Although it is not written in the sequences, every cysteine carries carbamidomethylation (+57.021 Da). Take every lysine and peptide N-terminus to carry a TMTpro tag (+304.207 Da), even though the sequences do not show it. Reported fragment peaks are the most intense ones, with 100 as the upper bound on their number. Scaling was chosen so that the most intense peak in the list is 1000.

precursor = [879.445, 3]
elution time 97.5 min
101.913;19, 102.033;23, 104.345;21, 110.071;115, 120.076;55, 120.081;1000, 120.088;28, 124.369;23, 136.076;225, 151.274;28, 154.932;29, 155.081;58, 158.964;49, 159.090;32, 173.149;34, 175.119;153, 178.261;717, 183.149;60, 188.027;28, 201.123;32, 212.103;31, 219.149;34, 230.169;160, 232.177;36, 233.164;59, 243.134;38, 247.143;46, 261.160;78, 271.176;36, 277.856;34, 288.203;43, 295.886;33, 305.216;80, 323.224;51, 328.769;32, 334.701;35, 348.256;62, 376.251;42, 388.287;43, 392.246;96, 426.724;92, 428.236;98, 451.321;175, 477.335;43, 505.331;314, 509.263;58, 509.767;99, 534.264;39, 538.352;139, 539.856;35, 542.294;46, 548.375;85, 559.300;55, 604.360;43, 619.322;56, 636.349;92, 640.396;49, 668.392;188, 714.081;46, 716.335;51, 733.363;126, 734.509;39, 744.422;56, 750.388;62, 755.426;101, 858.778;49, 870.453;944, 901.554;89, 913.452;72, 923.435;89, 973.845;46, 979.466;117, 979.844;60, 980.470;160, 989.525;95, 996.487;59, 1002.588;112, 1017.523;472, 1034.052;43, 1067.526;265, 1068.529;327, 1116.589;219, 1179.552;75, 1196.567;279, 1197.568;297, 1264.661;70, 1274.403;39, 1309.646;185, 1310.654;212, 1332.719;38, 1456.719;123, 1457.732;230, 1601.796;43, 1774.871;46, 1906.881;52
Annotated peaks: 120.081 imm. F; 136.076 imm. Y; 175.119 y1; 271.176 y2-NH3; 288.203 y2; 305.216 whole tag; 392.246 b1; 477.335 a2; 505.331 b2; 619.322 y5-NH3; 636.349 y5; 640.396 a3; 668.392 b3; 733.363 y6-NH3; 750.388 y6; 755.426 b4; 870.453 b5; 913.452 y7; 989.525 a6; 996.487 y8-CH4SO; 1017.523 b6; 1067.526 y9-CH4SO; 1068.529 y9-CH4SO 13C; 1116.589 b7; 1196.567 y10-CH4SO; 1197.568 y10-CH4SO 13C; 1309.646 y11-CH4SO; 1310.654 y11-CH4SO 13C; 1456.719 y12-CH4SO
Call: SIYSDFVFLEAM[+15.9949]YNQGYIR
Assignment confidence: fairly high, 90%
Competing matches: nothing close
Mods: oxidation on M12 | Chemical formula: C116[13C]7H179N25[15N]2O35S | Cleavages seen: 12 of 18 | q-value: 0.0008 | Source protein: NADH dehydrogenase [ubiquinone] 1 alpha subcomplex subunit 10, mitochondrial (Ndufa10, Q99LC3) | Location: 162-180 | Observed mass: 2635.313 Da | Residues whose order the peaks leave open: F8-M12, Q15-Y17

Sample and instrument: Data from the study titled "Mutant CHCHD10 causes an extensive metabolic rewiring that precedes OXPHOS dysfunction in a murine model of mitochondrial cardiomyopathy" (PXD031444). Organism(s): Mus musculus. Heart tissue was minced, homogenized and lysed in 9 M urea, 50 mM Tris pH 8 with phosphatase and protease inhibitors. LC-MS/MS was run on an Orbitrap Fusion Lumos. Enzymatic digestion was performed using trypsin. The measurements used Orbitrap Fusion Lumos as the mass spectrometer and HCD for fragmentation.